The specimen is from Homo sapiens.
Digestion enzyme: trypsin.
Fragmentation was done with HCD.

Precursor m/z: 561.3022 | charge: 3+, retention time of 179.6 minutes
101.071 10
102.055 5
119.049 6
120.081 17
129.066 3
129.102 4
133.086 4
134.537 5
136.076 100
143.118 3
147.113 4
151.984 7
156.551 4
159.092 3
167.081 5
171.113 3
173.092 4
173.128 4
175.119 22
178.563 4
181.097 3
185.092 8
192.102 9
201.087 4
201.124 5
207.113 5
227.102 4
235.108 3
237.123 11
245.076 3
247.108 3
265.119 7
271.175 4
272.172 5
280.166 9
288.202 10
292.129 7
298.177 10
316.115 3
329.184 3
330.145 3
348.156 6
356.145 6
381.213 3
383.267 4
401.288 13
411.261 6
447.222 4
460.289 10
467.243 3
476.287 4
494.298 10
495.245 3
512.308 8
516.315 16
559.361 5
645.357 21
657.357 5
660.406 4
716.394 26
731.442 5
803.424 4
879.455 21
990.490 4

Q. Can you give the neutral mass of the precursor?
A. Result 1680.885 Da; calc: (m/z − 1.00728) × 3.

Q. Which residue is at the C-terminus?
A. Arginine (R)

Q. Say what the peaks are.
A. Q immonium = 101.071; E immonium = 102.055; Y immonium = 136.076; b2-H2O = 167.081; internal-AE-CO = 173.092; internal-SI-CO = 173.128; y1 = 175.119; b2 = 185.092; internal-AE = 201.087; internal-SI = 201.124; internal-YA-CO = 207.113; internal-YA = 235.108; internal-TY-CO = 237.123; internal-ED = 245.076; internal-TY-H2O = 247.108; internal-TY = 265.119; y2-NH3 = 271.175; b3-H2O = 280.166; y2 = 288.202; internal-YQ = 292.129; b3 = 298.177; internal-AED = 316.115; a4 = 383.267; y3 = 401.288; b4 = 411.261; b5-H2O = 494.298; b5 = 512.308; y4 = 516.315; y5 = 645.357; b6-H2O = 657.357; y6 = 716.394; b7 = 803.424; y7 = 879.455; y8-NH3 = 990.490

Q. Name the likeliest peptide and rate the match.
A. PSILTYQYAEDLIR
ID confidence: 99%
Alternatives: none found

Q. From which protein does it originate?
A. Haloacid dehalogenase-like hydrolase domain-containing 5 (HDHD5, Q9BXW7), residues 280 to 293.

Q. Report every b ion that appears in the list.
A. b2, b3, b4, b5 and b7.

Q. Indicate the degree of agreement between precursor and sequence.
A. The calculated m/z equals 561.2980; accordingly, the error equals +7.4 ppm.

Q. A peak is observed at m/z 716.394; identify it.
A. m/z 716.394 corresponds to y6, i.e. the last 6 residues (AEDLIR), charge 1+.